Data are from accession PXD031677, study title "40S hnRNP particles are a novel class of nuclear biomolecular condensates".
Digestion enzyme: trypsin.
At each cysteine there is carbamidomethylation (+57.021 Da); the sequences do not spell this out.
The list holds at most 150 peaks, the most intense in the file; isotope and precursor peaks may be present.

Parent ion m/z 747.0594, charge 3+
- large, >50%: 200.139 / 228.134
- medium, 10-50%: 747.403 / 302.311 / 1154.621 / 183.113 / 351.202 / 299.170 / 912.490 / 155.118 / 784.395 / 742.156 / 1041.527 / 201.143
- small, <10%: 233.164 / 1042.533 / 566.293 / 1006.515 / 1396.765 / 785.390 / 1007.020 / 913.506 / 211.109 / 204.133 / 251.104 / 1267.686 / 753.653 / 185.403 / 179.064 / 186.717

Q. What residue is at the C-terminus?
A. Lysine, written K.

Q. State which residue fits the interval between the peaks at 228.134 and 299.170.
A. It works out to 71.036, which fits alanine (A) (residue mass 71.037).

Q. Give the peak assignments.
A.
ion	m/z
a2	200.139
a2 iso1	201.143
y2	204.133
b2-NH3	211.109
b2	228.134
b3	299.170
y3	351.202
y5	566.293
y7	784.395
y8	912.490
y18++	1006.515
y18++ iso1	1007.020
y9	1041.527
y9 iso1	1042.533
y10	1154.621
y11	1267.686
y12	1396.765

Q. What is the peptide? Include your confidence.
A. NLANTVTEEILEKAFSQFGK, 99%

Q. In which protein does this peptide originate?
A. Heterogeneous nuclear ribonucleoprotein Q (SYNCRIP, O60506), residues 344 to 363.